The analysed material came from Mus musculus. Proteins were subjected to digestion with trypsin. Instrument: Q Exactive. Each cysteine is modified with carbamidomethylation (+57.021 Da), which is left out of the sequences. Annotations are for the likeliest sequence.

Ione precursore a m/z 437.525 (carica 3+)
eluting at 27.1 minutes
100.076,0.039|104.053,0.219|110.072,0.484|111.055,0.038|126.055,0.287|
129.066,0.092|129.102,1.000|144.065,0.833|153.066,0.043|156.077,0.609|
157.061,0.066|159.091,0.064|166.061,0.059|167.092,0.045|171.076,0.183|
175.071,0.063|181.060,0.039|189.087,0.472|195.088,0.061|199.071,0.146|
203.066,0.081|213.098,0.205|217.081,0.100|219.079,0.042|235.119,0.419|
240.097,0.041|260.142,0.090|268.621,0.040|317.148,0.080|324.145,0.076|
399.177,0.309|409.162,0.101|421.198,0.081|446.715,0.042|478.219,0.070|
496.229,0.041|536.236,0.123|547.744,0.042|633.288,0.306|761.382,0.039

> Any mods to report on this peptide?
The answer is no.

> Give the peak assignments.
y1+ 156.077
y2+ 213.098
y3+ 399.177
y4+ 536.236
y4++ 268.621
y5+ 633.288
y5++ 317.148
y6+ 761.382
y7++ 446.715
y9++ 547.744
b2+ 217.081
y2-H2O+ 195.088
b2-H2O+ 199.071
a2+ 189.087
int SD-CO 175.071
int SD 203.066
int PH 235.119
int MK 260.142
int HW 324.145
int PHW 421.198
int PHWG 478.219
immonium M 104.053
immonium H 110.072
immonium W 159.091

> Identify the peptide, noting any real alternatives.
DTSDMKPHWGH
How sure: 0.99

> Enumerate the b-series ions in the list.
b2.

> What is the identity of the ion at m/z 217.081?
Identity of m/z 217.081: b2+ - the first 2 residues (DT), charge 1+.